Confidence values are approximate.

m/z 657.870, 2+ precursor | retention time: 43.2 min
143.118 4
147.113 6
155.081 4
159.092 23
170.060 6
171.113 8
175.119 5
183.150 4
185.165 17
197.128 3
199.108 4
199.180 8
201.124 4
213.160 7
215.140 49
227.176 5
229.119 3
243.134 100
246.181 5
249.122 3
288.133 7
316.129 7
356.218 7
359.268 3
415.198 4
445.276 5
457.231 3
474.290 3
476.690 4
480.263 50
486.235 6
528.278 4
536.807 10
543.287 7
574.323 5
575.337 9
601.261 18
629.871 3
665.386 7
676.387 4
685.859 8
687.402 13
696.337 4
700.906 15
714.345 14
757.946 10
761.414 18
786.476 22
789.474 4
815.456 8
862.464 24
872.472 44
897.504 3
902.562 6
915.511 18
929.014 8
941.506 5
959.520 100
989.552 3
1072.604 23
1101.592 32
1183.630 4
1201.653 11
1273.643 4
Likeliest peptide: IELPTWTDIVK
Reliability: very high, 99%
Mods: none
Chemical formula: C62H99N13O18
Matched intensity: 65%
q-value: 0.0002
Precursor neutral mass: 1313.725 Da
Stretches of unproven order: none
Fragment matches:
y1+: 147.113
imm. W: 159.092
PT-CO internal: 171.113
IV-CO internal: 185.165
PT internal: 199.108
DI-CO internal: 201.124
IV internal: 213.160
a2+: 215.140
DI internal: 229.119
b2+: 243.134
y2+: 246.181
TW internal: 288.133
b3+: 356.218
y3+: 359.268
y4+: 474.290
y8++: 480.263
PTWT internal: 486.235
y9++: 536.807
y5+: 575.337
PTWTD internal: 601.261
PTWTDI internal: 714.345
y6+: 761.414
y7+: 862.464
y8-H2O+: 941.506
y8+: 959.520
y9+: 1072.604
y10-H2O+: 1183.630
y10+: 1201.653

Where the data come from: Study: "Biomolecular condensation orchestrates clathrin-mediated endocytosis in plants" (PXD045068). Origin (species): Arabidopsis thaliana. Experimental condition: strain: PSB-D; material: cell suspension culture. Cleaved with trypsin. MS instrument: Q Exactive.